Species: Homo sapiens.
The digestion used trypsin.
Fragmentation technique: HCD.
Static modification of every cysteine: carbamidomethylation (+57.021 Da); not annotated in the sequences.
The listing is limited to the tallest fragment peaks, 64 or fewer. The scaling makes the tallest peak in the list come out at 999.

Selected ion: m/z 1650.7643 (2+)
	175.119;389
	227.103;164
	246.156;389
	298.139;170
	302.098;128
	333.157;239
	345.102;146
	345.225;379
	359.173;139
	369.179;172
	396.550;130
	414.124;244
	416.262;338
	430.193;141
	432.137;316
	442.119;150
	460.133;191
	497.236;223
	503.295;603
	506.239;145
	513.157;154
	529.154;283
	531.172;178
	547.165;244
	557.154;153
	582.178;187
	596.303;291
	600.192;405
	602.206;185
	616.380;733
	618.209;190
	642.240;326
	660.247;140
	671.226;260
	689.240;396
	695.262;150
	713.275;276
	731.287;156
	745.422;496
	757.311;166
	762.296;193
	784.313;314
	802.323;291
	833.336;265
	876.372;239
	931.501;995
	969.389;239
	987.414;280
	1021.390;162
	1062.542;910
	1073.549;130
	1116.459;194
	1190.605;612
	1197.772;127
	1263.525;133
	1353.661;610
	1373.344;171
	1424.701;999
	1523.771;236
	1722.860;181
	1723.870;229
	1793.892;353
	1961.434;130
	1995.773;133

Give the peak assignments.
y1 +R (175.12), y2 +A (246.16), y3 +V (345.23), y4 +A (416.26), y5 +S (503.30), y6 +L (616.38), y7 +E (745.42), y8 +W (931.50), y9 +M (1062.54), y10 +Q (1190.61), y11 +Y (1353.66), y12 +A (1424.70), y13 +V (1523.77), y15 +AQ (1722.86), y16 +A (1793.89), b5 (430.19), b7 +DD (660.25), b8 +A (731.29), b9 +A (802.32), b7-H2O (642.24), b8-H2O (713.28), b9-H2O (784.31), b11-H2O (969.39), b12-H2O (1116.46), b13-H2O (1263.53), int(PE) (227.10), int(PEA) (298.14), int(DDA) (302.10), int(GQF) (333.16), int(GGDD) (345.10), int(PEAA) (369.18), int(PEAAQ) (497.24), int(PEAAQV) (596.30), y15 M+1 (1723.87)

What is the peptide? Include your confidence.
LSGGDDDAAGQFFPEAAQVAYQMWELSAVAR
Estimated confidence: 0.99
Alternative assignments: none close

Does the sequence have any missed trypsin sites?
None were missed.

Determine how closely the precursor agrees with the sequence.
Using the theoretical m/z of 1650.7669, one obtains an error of -1.6 ppm.

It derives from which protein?
Annexin A6 (ANXA6, P08133), residues 320 to 350.